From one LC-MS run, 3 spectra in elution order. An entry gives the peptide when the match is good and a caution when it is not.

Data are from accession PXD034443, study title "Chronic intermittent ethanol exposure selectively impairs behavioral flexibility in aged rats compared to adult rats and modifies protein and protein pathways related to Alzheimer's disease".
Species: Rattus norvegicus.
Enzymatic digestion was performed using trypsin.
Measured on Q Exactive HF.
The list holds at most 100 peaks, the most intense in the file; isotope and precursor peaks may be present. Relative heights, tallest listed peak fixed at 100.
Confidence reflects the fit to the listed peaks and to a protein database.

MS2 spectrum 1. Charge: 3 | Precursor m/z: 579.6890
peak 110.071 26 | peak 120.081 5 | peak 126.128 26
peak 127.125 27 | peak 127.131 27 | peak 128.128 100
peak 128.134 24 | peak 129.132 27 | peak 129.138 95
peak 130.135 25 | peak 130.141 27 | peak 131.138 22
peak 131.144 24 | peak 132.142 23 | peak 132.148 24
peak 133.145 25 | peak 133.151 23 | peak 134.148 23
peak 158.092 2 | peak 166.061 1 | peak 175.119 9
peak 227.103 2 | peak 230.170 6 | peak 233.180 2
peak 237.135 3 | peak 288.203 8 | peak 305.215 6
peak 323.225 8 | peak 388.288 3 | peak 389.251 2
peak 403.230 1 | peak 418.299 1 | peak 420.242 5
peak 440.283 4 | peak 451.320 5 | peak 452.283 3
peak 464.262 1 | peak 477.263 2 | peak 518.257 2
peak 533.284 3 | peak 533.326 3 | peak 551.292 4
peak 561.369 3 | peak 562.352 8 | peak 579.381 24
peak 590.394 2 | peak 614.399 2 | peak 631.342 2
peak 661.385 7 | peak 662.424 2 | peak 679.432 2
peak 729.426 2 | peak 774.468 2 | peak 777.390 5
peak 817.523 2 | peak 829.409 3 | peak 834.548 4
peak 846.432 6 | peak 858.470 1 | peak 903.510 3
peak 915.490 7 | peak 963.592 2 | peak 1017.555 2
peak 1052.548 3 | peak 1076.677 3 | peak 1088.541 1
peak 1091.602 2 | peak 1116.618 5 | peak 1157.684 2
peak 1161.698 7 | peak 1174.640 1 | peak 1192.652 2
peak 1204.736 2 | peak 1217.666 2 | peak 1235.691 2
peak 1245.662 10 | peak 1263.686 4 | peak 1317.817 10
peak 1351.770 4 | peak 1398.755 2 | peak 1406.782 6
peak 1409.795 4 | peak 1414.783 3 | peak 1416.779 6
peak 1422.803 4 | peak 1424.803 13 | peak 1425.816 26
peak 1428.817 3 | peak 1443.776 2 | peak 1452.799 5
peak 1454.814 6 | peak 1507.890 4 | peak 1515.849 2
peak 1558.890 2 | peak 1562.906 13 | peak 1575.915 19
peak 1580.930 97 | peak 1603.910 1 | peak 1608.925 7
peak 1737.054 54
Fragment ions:
126.128 → tag reporter
127.125 → tag reporter
127.131 → tag reporter
128.128 → tag reporter
128.134 → tag reporter
129.132 → tag reporter
129.138 → tag reporter
130.135 → tag reporter
130.141 → tag reporter
131.138 → tag reporter
131.144 → tag reporter
132.142 → tag reporter
132.148 → tag reporter
133.145 → tag reporter
133.151 → tag reporter
134.148 → tag reporter
158.092 → y1-NH3
175.119 → y1
305.215 → intact tag
420.242 → b1
533.326 → b2
590.394 → y2-NH3
661.385 → b3
774.468 → b4
817.523 → y4-NH3
834.548 → y4
903.510 → b5
963.592 → y5
1017.555 → b6
1076.677 → y6
1204.736 → y7
1317.817 → y8
1737.054 → precursor
Proposed sequence: (tmtpro)-DLQIENLK(tmtpro)R (probable)
PTMs: a TMTpro tag on the N-terminus and a TMTpro tag on K8; Molecular formula: C64[13C]14H135N17[15N]4O22; Precursor mass error: +0.6 ppm; Share of listed intensity explained: 60%; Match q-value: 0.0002

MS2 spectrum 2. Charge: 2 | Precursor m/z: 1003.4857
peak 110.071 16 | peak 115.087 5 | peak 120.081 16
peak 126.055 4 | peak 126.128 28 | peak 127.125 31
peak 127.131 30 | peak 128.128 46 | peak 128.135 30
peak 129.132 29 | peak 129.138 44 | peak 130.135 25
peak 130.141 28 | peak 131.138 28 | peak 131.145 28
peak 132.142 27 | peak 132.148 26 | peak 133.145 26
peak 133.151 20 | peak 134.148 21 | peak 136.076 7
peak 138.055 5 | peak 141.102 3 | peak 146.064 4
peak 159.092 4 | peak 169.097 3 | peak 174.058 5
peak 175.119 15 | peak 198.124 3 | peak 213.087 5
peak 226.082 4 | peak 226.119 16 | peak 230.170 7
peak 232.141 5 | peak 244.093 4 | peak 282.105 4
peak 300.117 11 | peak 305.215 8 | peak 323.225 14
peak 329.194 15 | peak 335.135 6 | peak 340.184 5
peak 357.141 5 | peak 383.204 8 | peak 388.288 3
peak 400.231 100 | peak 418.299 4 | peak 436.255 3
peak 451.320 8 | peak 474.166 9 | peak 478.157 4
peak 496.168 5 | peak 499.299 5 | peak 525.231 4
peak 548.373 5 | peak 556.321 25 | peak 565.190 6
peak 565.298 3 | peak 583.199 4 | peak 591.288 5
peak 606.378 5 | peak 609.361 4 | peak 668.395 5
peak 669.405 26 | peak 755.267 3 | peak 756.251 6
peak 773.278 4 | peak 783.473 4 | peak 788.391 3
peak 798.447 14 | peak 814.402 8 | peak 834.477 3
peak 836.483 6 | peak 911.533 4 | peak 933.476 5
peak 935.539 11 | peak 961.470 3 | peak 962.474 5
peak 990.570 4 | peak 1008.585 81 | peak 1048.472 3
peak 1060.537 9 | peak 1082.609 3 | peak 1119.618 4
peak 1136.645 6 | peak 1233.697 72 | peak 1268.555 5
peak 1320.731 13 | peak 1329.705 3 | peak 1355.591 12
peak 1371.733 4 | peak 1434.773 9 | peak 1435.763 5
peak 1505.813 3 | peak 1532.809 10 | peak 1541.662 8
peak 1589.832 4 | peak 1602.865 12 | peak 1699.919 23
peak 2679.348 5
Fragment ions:
126.128 → tag reporter
127.125 → tag reporter
127.131 → tag reporter
128.128 → tag reporter
128.135 → tag reporter
129.132 → tag reporter
129.138 → tag reporter
130.135 → tag reporter
130.141 → tag reporter
131.138 → tag reporter
131.145 → tag reporter
132.142 → tag reporter
132.148 → tag reporter
133.145 → tag reporter
133.151 → tag reporter
134.148 → tag reporter
141.102 → int. PA-CO
146.064 → a1
169.097 → int. PA
174.058 → b1
175.119 → y1
198.124 → int. PQ-CO
213.087 → int. PD
226.082 → int. EN-H2O
226.119 → int. PQ
232.141 → y2
244.093 → int. EN
300.117 → int. PDS
340.184 → int. PLE
357.141 → int. GPDS
383.204 → y4-NH3
400.231 → y4
436.255 → int. PQPL
474.166 → b4
499.299 → y5
525.231 → int. PDSPQ
556.321 → y6
565.298 → int. PQPLE
609.361 → int. PLELGV
669.405 → y7
755.267 → b7-H2O
756.251 → b7-NH3
773.278 → b7
798.447 → y8
911.533 → y9
990.570 → y10-H2O
1008.585 → y10
1119.618 → y11-NH3
1136.645 → y11
1233.697 → y12
1320.731 → y13
1532.809 → y15
1589.832 → y16
Proposed sequence: (ac)-MENGPDSPQPLELGVPAGR (secure)
PTMs: acetylation on the N-terminus; Molecular formula: C85H136N24O30S; Precursor mass error: -0.3 ppm; Share of listed intensity explained: 75%; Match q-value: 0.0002

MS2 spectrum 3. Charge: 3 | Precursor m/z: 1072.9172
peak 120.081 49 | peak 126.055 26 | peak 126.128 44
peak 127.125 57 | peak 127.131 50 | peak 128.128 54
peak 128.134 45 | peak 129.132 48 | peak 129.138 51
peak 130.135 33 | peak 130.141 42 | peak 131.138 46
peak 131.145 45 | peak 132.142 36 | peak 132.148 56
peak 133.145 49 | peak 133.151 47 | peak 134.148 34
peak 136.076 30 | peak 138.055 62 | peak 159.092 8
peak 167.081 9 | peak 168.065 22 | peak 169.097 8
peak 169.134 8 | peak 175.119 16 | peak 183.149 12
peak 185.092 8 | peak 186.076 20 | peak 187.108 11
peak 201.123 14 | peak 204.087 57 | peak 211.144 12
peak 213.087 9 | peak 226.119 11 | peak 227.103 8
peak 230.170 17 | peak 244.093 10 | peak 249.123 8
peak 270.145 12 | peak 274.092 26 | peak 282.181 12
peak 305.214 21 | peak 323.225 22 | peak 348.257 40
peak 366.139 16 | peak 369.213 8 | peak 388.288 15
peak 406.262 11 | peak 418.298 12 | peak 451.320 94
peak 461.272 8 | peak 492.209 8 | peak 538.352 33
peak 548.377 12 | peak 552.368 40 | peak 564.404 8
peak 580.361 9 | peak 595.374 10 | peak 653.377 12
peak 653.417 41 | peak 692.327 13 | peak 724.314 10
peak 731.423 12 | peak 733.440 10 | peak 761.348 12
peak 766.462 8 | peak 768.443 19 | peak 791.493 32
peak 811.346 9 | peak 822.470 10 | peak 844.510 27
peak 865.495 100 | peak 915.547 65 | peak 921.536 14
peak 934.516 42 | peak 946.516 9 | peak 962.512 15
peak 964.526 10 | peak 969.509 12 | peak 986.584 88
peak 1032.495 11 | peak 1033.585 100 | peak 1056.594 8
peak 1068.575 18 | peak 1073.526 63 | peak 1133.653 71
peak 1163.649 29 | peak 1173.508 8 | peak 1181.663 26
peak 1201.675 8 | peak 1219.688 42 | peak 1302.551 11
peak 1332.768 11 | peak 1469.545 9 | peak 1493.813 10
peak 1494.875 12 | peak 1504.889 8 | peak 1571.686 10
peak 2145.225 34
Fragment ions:
120.081 → imm F
126.128 → tag reporter
127.125 → tag reporter
127.131 → tag reporter
128.128 → tag reporter
128.134 → tag reporter
129.132 → tag reporter
129.138 → tag reporter
130.135 → tag reporter
130.141 → tag reporter
131.138 → tag reporter
131.145 → tag reporter
132.142 → tag reporter
132.148 → tag reporter
133.145 → tag reporter
133.151 → tag reporter
134.148 → tag reporter
305.214 → intact tag
418.298 → b1
451.320 → y1
538.352 → y2
822.470 → b4
921.536 → b5
Proposed sequence: (tmtpro)-IFEQVLSELEPLC(cam)LAEQDFISK(tmtpro) (uncertain)